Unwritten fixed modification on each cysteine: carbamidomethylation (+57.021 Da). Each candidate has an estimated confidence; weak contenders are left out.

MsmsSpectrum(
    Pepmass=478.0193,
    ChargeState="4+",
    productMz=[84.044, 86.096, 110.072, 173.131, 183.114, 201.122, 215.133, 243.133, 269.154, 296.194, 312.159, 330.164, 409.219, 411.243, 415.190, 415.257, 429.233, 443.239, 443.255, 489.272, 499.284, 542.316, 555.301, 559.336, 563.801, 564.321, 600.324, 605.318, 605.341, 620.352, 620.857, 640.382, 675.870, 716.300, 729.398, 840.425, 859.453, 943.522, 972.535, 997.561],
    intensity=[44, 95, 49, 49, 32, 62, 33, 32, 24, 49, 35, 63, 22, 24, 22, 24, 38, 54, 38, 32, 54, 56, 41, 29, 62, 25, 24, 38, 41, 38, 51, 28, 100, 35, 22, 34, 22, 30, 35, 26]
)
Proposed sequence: ISLEVQLEQLRPFSHL
Certainty: 90%
Molecular formula: C87H141N23O25
Calculated mass: 1908.0469 Da
Precursor mass error: +0.6 ppm
Intensity explained: 60%
Bonds covered: 7 of 15
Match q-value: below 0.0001
Precursor neutral mass: 1908.048 Da
Order not fixed by the main ion series: I1-S2, L3-E4, Q9-R11, P12-L16
Peak annotations: 84.044 imm. E-H2O; 86.096 imm. L/I; 110.072 imm. H; 173.131 a2; 183.114 b2-H2O; 201.122 b2; 243.133 y4-H2O 2+; 296.194 b3-H2O; 415.257 a4; 429.233 int SLEV; 443.255 b4; 499.284 y8 2+; 542.316 b5; 555.301 y9-NH3 2+; 563.801 y9 2+; 600.324 y5; 620.352 y10 2+; 620.857 y10 2+ 13C; 675.870 y11-NH3 2+; 997.561 y8

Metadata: Derived from Homo sapiens. Conditions of this sample: material: induced pluripotent stem cells; strain: 32R1-P32. Proteins were cut into peptides with trypsin. The instrument was TripleTOF 5600.